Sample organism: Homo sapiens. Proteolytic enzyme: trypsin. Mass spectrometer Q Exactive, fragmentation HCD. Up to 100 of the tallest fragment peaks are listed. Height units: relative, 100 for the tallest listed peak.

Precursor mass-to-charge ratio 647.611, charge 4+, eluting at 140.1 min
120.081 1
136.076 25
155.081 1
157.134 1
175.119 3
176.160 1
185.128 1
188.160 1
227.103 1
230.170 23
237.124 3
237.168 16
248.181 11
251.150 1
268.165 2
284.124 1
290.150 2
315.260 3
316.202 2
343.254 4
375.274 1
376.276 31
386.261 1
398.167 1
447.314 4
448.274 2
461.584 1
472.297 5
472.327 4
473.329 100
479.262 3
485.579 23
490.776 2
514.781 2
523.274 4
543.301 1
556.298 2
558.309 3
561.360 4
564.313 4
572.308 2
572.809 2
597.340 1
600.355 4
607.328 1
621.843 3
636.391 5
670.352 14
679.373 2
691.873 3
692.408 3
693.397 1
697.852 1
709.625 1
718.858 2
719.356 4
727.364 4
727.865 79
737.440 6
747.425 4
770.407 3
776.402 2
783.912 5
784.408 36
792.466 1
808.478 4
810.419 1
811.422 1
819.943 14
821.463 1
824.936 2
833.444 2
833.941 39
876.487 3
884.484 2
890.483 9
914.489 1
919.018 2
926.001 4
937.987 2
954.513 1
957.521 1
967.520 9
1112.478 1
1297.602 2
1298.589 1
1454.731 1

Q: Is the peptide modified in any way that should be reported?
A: Yes, the following: a TMT 6/10/11-plex tag on the N-terminus and a TMT 6/10/11-plex tag on K18.

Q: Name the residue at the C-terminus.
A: Residue: lysine (K).

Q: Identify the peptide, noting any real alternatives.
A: [+229.1629]-IEQFHSRPDDIVIATYPK[+229.1629]
Confidence in the match: 0.99
Competing matches: -

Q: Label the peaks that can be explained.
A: 120.081 (Imm-F), 136.076 (Imm-Y), 157.134 (internal IA-CO), 185.128 (internal IA), 230.170 (tag ion), 237.168 (y2^2), 315.260 (a1), 343.254 (b1), 376.276 (y1), 472.297 (b2), 473.329 (y2), 485.579 (b10^3), 523.274 (b11^3), 556.298 (b12^3), 564.313 (b7^2), 600.355 (b3), 636.391 (y3), 670.352 (b9^2), 718.858 (b10-H2O^2), 719.356 (b10-NH3^2), 727.865 (b10^2), 737.440 (y4), 747.425 (b4), 784.408 (b11^2), 808.478 (y5), 824.936 (b12-H2O^2), 833.941 (b12^2), 884.484 (b5), 890.483 (b13^2), 926.001 (b14^2), 967.520 (b15-H2O^2), 1454.731 (b10)

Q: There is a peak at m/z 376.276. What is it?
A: m/z 376.276 is assigned as y1, that is, the last residue (K), charge 1+.

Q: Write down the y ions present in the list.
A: y1, y2, y3, y4 and y5.

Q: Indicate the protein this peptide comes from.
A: Sulfotransferase 1B1 (SULT1B1, O43704), residues 31 to 48.